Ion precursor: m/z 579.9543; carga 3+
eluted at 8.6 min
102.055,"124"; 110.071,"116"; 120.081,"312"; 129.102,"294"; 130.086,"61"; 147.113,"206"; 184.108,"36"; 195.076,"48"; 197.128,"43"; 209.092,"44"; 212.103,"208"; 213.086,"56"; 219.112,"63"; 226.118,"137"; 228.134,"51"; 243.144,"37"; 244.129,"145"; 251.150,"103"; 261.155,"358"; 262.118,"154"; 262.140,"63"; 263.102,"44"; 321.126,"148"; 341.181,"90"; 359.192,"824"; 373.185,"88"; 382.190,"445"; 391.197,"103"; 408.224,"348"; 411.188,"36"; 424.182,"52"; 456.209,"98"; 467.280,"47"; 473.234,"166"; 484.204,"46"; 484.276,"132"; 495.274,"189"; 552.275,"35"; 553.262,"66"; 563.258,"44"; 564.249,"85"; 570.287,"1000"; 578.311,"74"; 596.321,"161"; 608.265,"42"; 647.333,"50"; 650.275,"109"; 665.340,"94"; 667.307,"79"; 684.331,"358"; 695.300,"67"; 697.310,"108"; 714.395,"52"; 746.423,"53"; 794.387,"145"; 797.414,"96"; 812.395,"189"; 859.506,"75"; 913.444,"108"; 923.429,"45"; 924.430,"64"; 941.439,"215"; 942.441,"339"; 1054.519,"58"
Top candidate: LMHLTSEELNPNPDK (confident, 99%)
Molecular formula: C74H120N20O26S
Theoretical neutral mass: 1736.8403 Da
Backbone bonds with an ion: 11 of 14
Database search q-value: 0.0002
Precursor neutral mass: 1736.841 Da
Order not fixed by the main ion series: L1-H3, S6-E7
Annotated peaks:
immonium E 102.055
immonium H 110.071
y1-H2O 129.102
y1-NH3 130.086
y1 147.113
int(NP-CO) 184.108
int(NP) 212.103
int(PD) 213.086
int(LN) 228.134
y2-H2O 244.129
int(HL) 251.150
y2 262.140
y3-H2O 341.181
y3 359.192
b3 382.190
int(PNPD) 424.182
y4-NH3 456.209
a4 467.280
y4 473.234
b4 495.274
y5-H2O 552.275
y5-NH3 553.262
y10-NH3++ 563.258
y5 570.287
b5-H2O 578.311
b5 596.321
b6-H2O 665.340
y6-NH3 667.307
y6 684.331
b7-H2O 794.387
y7 797.414
b7 812.395
a8 913.444
b8-H2O 923.429
b8 941.439
b9 1054.519

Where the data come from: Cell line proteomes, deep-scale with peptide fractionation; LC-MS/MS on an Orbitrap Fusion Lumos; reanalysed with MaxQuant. Proteins were digested with trypsin. Instrument of acquisition: Orbitrap Fusion Lumos.